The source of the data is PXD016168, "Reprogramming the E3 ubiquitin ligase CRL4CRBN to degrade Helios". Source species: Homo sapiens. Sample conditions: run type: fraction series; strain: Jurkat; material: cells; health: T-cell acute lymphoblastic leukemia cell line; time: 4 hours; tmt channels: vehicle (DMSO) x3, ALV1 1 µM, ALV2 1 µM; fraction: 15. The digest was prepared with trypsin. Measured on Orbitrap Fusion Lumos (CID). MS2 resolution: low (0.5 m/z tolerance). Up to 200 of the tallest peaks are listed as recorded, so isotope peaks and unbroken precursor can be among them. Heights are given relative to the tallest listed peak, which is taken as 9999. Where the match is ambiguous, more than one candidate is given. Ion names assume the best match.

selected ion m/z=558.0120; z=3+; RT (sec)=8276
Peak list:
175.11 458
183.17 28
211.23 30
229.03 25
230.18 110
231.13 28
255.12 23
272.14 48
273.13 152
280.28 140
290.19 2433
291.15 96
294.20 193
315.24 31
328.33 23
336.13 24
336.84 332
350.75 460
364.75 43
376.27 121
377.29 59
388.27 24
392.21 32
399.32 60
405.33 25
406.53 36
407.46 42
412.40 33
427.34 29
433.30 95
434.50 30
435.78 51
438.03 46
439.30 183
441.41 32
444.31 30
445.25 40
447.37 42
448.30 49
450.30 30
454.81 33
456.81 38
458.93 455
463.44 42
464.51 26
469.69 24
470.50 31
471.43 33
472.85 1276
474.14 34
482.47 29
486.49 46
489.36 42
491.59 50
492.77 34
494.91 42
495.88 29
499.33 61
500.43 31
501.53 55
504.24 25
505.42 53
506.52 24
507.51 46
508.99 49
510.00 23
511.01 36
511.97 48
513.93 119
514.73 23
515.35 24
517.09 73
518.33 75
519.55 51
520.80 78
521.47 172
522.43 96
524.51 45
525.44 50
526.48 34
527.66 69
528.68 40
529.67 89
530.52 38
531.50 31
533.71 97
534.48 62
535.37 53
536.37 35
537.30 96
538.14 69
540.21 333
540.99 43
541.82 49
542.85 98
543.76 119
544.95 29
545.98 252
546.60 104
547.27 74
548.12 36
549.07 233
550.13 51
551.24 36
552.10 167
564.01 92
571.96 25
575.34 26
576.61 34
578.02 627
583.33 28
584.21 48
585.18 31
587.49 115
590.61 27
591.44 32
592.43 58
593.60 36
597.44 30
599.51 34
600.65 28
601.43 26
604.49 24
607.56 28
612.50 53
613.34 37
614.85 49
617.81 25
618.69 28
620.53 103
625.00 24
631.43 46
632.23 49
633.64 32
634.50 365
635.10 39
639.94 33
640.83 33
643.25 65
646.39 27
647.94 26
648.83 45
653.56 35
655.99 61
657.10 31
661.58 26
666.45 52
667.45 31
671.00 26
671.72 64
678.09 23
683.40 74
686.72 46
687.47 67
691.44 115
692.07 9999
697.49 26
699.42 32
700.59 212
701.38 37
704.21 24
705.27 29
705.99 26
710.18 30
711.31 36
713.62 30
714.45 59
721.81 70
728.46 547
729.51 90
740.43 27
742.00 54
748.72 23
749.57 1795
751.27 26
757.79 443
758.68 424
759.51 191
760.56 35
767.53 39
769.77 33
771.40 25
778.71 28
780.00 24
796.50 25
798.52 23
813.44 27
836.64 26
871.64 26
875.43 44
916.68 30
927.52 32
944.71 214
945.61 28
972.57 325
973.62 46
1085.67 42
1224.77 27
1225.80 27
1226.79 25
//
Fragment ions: {"175.11": "y1", "290.19": "y2", "728.46": "y6", "972.57": "y8", "700.59": "b2", "350.75": "b2(2+)", "944.71": "b4", "472.85": "b4(2+)", "578.02": "b6(2+)", "634.50": "b7(2+)", "692.07": "b8(2+)", "749.57": "b9(2+)", "729.51": "y6+i", "945.61": "b4+i", "973.62": "y8+i"}
Candidates, best first: {"(tmt)-K(tmt)LPFPIIDDR": 0.99}
Mods: a TMT 6/10/11-plex tag on the N-terminus and a TMT 6/10/11-plex tag on K1; Formula: C73[13C]8H132N16[15N]2O19; Mass error: +1.0 ppm; Organism: Homo sapiens; Neutral mass: 1671.014 Da; Cleavage: one end was not made by the enzyme; Order not fixed by the main ion series: K1-L2, P3-F4, P5-I6